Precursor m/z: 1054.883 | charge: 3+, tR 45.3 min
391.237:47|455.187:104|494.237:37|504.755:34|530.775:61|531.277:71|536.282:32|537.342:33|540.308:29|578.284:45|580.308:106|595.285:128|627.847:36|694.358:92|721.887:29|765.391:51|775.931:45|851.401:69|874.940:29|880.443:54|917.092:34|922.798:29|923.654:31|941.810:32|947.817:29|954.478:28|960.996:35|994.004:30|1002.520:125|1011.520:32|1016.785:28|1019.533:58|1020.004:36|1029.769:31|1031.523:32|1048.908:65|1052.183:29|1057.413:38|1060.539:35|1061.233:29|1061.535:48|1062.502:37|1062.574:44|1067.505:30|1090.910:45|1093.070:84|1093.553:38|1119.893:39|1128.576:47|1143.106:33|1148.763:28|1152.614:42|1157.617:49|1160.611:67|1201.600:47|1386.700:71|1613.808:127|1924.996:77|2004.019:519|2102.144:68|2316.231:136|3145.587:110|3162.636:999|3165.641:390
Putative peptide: ADHAVTPSAPLVPQNDPTLLFVNAGM[Oxidation]VPFK
Estimated probability: 90%
Modifications: oxidation on M26; Formula: C144H224N36O42S; Calculated monoisotopic mass: 3161.6220 Da; Share of listed intensity explained: 56%; Cleavages seen: 11 of 29; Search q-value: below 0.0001; Protein match: Alanine--tRNA ligase (alaS, Q9A5C1); Protein positions: 18-47; Protein's organism: Caulobacter vibrioides
Assigned peaks: 391.237: y3 | 455.187: internal PQND | 494.237: b5 | 530.775: b11^2 | 531.277: b11^2 13C | 580.308: b12^2 | 595.285: b6 | 694.358: y6 | 765.391: y7 | 954.478: b19-NH3^2 | 994.004: y18-NH3^2 | 1002.520: y18^2 | 1019.533: b20^2 | 1060.539: b11 | 1093.070: b21^2 | 1386.700: b27^2 | 1613.808: b16 | 1924.996: b19 | 2004.019: y18 | 3162.636: precursor

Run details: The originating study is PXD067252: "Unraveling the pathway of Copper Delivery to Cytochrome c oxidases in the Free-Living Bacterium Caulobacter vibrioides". The specimen is from Caulobacter vibrioides NA1000. Conditions of this sample: strain: NA1000; material: whole cells. The peptides come from proteins digested with trypsin. Analysis was carried out on timsTOF Pro.